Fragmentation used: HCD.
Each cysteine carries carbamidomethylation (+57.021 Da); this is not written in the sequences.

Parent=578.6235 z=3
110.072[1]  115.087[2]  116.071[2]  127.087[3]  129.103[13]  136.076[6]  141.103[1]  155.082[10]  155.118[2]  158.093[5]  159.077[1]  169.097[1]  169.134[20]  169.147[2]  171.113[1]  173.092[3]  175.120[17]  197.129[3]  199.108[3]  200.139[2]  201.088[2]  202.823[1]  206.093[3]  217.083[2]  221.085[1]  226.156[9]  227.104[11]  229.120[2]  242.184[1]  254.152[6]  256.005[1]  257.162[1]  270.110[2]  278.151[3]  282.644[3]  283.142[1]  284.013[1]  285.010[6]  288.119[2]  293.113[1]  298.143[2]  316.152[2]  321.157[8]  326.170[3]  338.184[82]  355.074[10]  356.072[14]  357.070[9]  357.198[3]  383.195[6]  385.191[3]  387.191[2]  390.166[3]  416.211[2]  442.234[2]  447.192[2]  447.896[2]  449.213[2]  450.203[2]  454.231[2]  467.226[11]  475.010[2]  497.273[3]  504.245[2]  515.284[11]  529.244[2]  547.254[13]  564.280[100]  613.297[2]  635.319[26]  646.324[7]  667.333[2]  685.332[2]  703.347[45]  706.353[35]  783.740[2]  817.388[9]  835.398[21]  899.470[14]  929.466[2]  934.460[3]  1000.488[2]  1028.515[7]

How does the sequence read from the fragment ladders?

Precursor record: m/z 578.6235 | charge 3+ | neutral mass 1732.849 Da.

Series: y; read from: C-terminus; start: water plus a proton (19.018):
y1 175.120: +156.102 = R
y2 338.184: +163.064 = Y
y3 467.226: +129.042 = E
y4 564.280: +97.054 = P
y5 635.319: +71.039 = A
y6 706.353: +71.034 = A
y7 835.398: +129.045 = E
y8 934.460: +99.062 = V
From the end of the y ladder to the whole peptide (MH+): 799.40 = an unread stretch

b ions: N-terminus first, starting mass one proton (1.007):
b2 200.139: +199.132 = a gap that may be A + K (this step gives no order)
b4 416.211: +216.072 = a gap that may be D + T, or E + S (this step gives no order)
b5 515.284: +99.073 = V
b6 646.324: +131.040 = M
b7 703.347: +57.023 = G
b9 899.470: +196.123 = a gap that may be P + V (this step gives no order)
b10 1028.515: +129.045 = E

The complement of y 934.460 lies 97.06 from b 703.347: P

That gives <199.132><216.072>VMGPVEAAPEYR; these steps do not settle the rest.

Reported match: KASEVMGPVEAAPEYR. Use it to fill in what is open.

- KA: calculated 199.132, observed 199.132
- SE: calculated 216.075, observed 216.072
The peptide's calculated mass is 1732.845 Da.

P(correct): 0.99
Fragment matches: internal GP-CO = 127.087, Y immonium = 136.076, internal AP-CO = 141.103, internal GP = 155.082, y1-NH3+ = 158.093, internal AS = 159.077, internal AP = 169.097, internal PV-CO = 169.134, internal EA-CO = 173.092, y1+ = 175.120, internal PV = 197.129, internal PE-CO = 199.108, b2+ = 200.139, internal EA = 201.088, internal SE = 217.083, internal PE = 227.104, internal EV = 229.120, internal GPV = 254.152, internal ASE-H2O = 270.110, y4++ = 282.644, internal ASE = 288.119, internal EY = 293.113, internal APE = 298.143, internal SEV = 316.152, y2-NH3+ = 321.157, internal PVE = 326.170, y2+ = 338.184, internal GPVE = 383.195, internal VMGP = 385.191, internal ASEV = 387.191, internal PEY = 390.166, b4+ = 416.211, internal SEVM = 447.192, y3-H2O+ = 449.213, y3-NH3+ = 450.203, y3+ = 467.226, b5-H2O+ = 497.273, b5+ = 515.284, y4-NH3+ = 547.254, y4+ = 564.280, y5+ = 635.319, b6+ = 646.324, b7-H2O+ = 685.332, b7+ = 703.347, y6+ = 706.353, y7-H2O+ = 817.388, y7+ = 835.398, b9+ = 899.470, y8+ = 934.460, b10+ = 1028.515